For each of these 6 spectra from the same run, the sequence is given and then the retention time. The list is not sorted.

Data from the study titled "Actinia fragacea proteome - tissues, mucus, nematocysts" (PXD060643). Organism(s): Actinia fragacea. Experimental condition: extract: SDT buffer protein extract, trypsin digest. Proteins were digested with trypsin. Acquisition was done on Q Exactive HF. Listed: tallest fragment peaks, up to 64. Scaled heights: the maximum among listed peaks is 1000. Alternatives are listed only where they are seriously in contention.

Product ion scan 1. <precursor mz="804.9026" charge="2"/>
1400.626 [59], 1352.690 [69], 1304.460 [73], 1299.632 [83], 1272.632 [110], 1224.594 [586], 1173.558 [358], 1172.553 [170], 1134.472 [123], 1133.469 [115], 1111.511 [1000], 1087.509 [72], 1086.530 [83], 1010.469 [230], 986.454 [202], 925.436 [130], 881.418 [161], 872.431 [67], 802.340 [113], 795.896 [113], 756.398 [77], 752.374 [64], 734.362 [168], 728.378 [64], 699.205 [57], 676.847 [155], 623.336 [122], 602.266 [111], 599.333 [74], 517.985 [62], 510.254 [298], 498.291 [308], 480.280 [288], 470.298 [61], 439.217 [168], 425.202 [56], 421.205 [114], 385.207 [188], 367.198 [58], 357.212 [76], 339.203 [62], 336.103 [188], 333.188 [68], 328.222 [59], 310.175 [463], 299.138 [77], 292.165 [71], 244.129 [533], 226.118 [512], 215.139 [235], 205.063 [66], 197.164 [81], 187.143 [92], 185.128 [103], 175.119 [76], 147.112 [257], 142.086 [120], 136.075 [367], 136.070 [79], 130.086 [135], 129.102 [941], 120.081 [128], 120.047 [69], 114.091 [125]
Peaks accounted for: {"147.112": "y(1)+", "310.175": "y(2)+", "439.217": "y(3)+", "510.254": "y(4)+", "623.336": "y(5)+", "752.374": "y(6)+", "881.418": "y(7)+", "1010.469": "y(8)+", "1111.511": "y(9)+", "1224.594": "y(10)+", "1352.690": "y(11)+", "676.847": "y(11)++", "734.362": "y(12)++", "142.086": "b(1)+", "385.207": "b(3)+", "498.291": "b(4)+", "599.333": "b(5)+", "728.378": "b(6)+", "1299.632": "b(11)+", "129.102": "y(1)-H2O+", "130.086": "y(1)-NH3+", "292.165": "y(2)-H2O+", "421.205": "y(3)-H2O+", "367.198": "b(3)-H2O+", "480.280": "b(4)-H2O+", "114.091": "a(1)+", "357.212": "a(3)+", "470.298": "a(4)+", "795.896": "p-H2O++", "185.128": "internal IA", "187.143": "internal LT-CO", "215.139": "internal LT", "244.129": "internal DK", "136.075": "imm(Y)"}
Matches:
  [Acetyl]-VDKLTEEEIAEYK, probability 0.99
Eluted at 57.9 min

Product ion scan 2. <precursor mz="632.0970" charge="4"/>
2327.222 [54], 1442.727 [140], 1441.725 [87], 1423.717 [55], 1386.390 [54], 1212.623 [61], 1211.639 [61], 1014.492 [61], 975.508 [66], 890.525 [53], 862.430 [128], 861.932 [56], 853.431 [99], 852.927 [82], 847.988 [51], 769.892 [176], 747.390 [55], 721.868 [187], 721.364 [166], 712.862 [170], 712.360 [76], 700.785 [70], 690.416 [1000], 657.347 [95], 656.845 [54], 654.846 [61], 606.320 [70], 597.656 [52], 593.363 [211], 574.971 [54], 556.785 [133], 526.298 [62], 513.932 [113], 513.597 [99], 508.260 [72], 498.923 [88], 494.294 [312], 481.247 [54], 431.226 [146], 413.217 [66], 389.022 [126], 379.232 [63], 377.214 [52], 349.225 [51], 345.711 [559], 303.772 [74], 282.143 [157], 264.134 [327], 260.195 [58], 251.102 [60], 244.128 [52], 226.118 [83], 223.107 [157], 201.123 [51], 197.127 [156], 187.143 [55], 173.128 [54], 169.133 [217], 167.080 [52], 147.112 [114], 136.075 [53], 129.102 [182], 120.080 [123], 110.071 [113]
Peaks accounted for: {"147.112": "y(1)+", "260.195": "y(2)+", "494.294": "y(4)+", "593.363": "y(5)+", "690.416": "y(6)+", "345.711": "y(6)++", "890.525": "y(8)+", "244.128": "b(2)+", "862.430": "b(7)+", "975.508": "b(8)+", "556.785": "b(9)++", "1211.639": "b(10)+", "606.320": "b(10)++", "656.845": "b(11)++", "1441.725": "b(12)+", "721.364": "b(12)++", "481.247": "b(12)+++", "769.892": "b(13)++", "513.597": "b(13)+++", "861.932": "b(15)++", "129.102": "y(1)-H2O+", "226.118": "b(2)-H2O+", "1423.717": "b(12)-H2O+", "712.360": "b(12)-H2O++", "852.927": "b(15)-H2O++", "169.133": "internal PV-CO", "173.128": "internal VT-CO", "197.127": "internal PV", "201.123": "internal VT", "264.134": "internal PPS-H2O", "282.143": "internal PPS", "431.226": "internal PVFS", "110.071": "imm(H)", "120.080": "imm(F)", "513.932": "b(13)+++ isotope", "721.868": "b(12)++ isotope", "853.431": "b(15)-H2O++ isotope", "1442.727": "b(12)+ isotope"}
Matches:
  DKDKVEFIHVTEPPSLPVFSLK, probability 0.99
Eluted at 62.7 min

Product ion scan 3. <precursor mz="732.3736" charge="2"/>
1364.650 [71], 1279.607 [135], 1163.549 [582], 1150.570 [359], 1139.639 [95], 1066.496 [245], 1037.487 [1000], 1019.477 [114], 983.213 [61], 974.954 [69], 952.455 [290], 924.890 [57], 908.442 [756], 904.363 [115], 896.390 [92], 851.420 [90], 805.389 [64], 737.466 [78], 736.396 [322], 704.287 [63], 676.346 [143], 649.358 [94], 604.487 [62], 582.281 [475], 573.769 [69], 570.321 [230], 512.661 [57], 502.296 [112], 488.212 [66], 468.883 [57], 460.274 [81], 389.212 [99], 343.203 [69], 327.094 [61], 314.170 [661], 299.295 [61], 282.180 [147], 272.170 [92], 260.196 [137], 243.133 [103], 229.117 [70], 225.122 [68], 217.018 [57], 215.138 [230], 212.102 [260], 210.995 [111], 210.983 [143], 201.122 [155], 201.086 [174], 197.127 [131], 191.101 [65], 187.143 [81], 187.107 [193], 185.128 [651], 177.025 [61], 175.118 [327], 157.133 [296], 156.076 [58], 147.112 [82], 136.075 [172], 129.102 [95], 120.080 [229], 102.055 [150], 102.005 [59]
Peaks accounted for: {"175.118": "y(1)+", "389.212": "y(3)+", "502.296": "y(4)+", "649.358": "y(5)+", "736.396": "y(6)+", "851.420": "y(7)+", "908.442": "y(8)+", "1037.487": "y(9)+", "1150.570": "y(10)+", "1279.607": "y(11)+", "185.128": "b(2)+", "314.170": "b(3)+", "1019.477": "y(9)-H2O+", "157.133": "a(2)+", "201.086": "internal AE", "215.138": "internal EI-CO", "225.122": "internal EI-H2O", "243.133": "internal EI", "102.055": "imm(E)", "120.080": "imm(F)"}
Matches:
  LAEIEGDSFIVDR, probability 0.99
Eluted at 53.1 min

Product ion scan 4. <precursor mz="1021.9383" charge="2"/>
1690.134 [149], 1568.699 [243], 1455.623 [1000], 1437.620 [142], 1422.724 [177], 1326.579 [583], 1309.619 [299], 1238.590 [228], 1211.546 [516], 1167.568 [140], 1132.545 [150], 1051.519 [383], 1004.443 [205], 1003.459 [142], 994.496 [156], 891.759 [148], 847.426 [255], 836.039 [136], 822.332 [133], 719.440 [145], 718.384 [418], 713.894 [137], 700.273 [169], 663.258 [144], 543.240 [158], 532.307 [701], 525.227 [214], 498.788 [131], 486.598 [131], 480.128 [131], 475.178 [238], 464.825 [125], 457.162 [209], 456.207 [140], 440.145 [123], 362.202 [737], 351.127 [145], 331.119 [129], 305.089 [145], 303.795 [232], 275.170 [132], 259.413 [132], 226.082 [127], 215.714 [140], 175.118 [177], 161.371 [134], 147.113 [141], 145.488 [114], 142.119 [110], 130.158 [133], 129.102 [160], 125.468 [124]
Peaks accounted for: {"147.113": "y(1)+", "275.170": "y(3)+", "362.202": "y(4)+", "532.307": "y(6)+", "718.384": "y(7)+", "847.426": "y(8)+", "994.496": "y(9)+", "1051.519": "y(10)+", "1211.546": "y(11)+", "1326.579": "y(12)+", "1455.623": "y(13)+", "1568.699": "y(14)+", "475.178": "b(5)+", "129.102": "y(1)-H2O+", "1437.620": "y(13)-H2O+", "457.162": "b(5)-H2O+", "700.273": "b(7)-NH3+"}
Matches:
  GSENSIEDC[Carbamidomethyl]GFEWGISGAK, probability 0.99
Eluted at 57.9 min

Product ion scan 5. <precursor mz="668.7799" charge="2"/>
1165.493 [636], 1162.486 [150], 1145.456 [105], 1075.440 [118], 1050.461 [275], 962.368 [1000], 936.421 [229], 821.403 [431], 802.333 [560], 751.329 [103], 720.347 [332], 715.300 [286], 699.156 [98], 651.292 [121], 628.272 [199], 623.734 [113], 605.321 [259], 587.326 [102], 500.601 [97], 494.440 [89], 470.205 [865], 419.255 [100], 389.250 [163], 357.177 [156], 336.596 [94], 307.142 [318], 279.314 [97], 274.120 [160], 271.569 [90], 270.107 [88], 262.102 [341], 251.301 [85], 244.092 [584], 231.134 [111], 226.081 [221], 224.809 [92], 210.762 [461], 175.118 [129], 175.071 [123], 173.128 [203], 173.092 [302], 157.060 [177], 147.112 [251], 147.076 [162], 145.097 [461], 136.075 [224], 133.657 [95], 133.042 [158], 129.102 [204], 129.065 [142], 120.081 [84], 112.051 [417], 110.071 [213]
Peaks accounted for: {"147.112": "y(1)+", "307.142": "y(2)+", "470.205": "y(3)+", "628.272": "y(5)+", "715.300": "y(6)+", "802.333": "y(7)+", "962.368": "y(8)+", "1075.440": "y(9)+", "1162.486": "y(10)+", "175.071": "b(2)+", "262.102": "b(3)+", "129.102": "y(1)-H2O+", "1145.456": "y(10)-NH3+", "157.060": "b(2)-H2O+", "244.092": "b(3)-H2O+", "357.177": "b(4)-H2O+", "147.076": "a(2)+", "274.120": "internal LC[Carbamidomethyl]", "133.042": "imm(C(cam))", "136.075": "imm(Y)"}
Matches:
  SSSLC[Carbamidomethyl]SSGTYC[Carbamidomethyl]K, probability 0.99
Eluted at 16.0 min

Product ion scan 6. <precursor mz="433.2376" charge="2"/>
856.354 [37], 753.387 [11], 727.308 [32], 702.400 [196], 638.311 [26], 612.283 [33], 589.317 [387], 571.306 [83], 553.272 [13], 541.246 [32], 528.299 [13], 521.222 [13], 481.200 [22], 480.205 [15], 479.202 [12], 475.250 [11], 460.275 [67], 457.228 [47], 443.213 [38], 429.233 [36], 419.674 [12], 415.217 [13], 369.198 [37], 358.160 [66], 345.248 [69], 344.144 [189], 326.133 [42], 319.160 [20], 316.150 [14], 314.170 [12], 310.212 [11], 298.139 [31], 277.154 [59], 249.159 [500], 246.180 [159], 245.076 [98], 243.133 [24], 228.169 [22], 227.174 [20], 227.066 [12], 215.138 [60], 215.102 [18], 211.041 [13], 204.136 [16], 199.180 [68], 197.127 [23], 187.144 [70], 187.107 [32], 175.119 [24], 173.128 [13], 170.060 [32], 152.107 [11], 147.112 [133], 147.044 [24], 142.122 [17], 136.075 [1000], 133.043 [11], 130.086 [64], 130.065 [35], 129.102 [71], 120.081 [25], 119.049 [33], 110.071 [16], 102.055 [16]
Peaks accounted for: {"147.112": "y(1)+", "246.180": "y(2)+", "345.248": "y(3)+", "460.275": "y(4)+", "589.317": "y(5)+", "702.400": "y(6)+", "277.154": "b(2)+", "521.222": "b(4)+", "129.102": "y(1)-H2O+", "130.086": "y(1)-NH3+", "228.169": "y(2)-H2O+", "571.306": "y(5)-H2O+", "249.159": "a(2)+", "187.107": "internal DV-CO", "215.102": "internal DV", "215.138": "internal IE-CO", "227.066": "internal ED-H2O", "243.133": "internal IE", "245.076": "internal ED", "314.170": "internal DVV", "326.133": "internal EDV-H2O", "344.144": "internal EDV", "358.160": "internal IED", "443.213": "internal EDVV", "457.228": "internal IEDV", "102.055": "imm(E)", "136.075": "imm(Y)"}
Matches:
  YIEDVVK, probability 0.99
Eluted at 26.9 min